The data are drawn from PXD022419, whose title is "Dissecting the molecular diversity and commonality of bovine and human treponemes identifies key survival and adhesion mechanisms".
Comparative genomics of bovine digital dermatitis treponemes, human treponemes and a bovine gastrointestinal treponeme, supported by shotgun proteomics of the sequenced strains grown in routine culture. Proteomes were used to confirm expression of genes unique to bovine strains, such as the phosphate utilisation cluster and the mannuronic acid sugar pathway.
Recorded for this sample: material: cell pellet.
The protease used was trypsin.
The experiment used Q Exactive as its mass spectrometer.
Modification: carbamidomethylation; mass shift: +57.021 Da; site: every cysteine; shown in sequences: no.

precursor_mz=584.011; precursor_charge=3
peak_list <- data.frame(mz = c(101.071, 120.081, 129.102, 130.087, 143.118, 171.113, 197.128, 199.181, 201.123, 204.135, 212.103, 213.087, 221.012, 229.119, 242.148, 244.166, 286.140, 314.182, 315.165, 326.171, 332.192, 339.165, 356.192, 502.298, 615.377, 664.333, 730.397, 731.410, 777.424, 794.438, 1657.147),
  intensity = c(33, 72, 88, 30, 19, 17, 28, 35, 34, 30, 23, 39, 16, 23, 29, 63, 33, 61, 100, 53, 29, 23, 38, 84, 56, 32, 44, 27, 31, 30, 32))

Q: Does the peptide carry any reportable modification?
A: No.

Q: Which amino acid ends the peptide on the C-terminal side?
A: Lysine, i.e. K.

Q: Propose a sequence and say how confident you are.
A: {"QLNPDLILLDIGIQGK": 0.99}

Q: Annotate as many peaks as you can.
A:
315.165 y3-NH3
129.102 y1-H2O
502.298 y5
314.182 y3-H2O
615.377 y6
326.171 internal PDL
730.397 y7
213.087 internal PD
356.192 b3
201.123 internal DL-CO
286.140 internal DIG
101.071 a1
664.333 b6-NH3
777.424 b7-NH3
130.087 y1-NH3
794.438 b7
204.135 y2
242.148 b2
332.192 y3
229.119 internal DL
339.165 b3-NH3
212.103 internal NP
143.118 internal IG-CO
171.113 internal IG

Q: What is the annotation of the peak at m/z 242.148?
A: m/z 242.148 is identified as b2, representing the first 2 residues (QL), charge 1+.